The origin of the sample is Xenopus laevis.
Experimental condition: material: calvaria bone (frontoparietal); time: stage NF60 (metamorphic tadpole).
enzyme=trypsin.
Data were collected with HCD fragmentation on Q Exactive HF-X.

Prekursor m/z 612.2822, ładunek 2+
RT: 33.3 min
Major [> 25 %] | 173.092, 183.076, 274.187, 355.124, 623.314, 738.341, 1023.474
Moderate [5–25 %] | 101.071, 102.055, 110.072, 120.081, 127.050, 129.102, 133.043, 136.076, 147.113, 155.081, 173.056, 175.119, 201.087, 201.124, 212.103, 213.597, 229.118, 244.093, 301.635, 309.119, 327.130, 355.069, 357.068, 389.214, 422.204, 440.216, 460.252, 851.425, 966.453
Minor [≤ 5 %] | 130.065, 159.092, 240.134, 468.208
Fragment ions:
175.119: y1 +R
274.187: y2 +V
389.214: y3 +D
460.252: y4 +A
623.314: y5 +Y
738.341: y6 +D
851.425: y7 +L
966.453: y8 +D
1023.474: y9 +G
201.087: b2 +EA
183.076: b2-H2O
355.124: b4-H2O
468.208: b5-H2O
102.055: a1
173.092: a2
173.056: internal GD
201.124: internal DL-CO
229.118: internal DL
244.093: internal AGD
136.076: Imm-Y
Interpretation: EAGDLDYADVR
Certainty: almost certain, 99%
Modifications: none | Precursor mass error: +2.7 ppm | Share of listed intensity explained: 73% | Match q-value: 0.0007 | Source protein: Secretogranin-3 (scg3.L, Q6GLW5) | Species: Xenopus laevis | Order taken from the database: E1-A2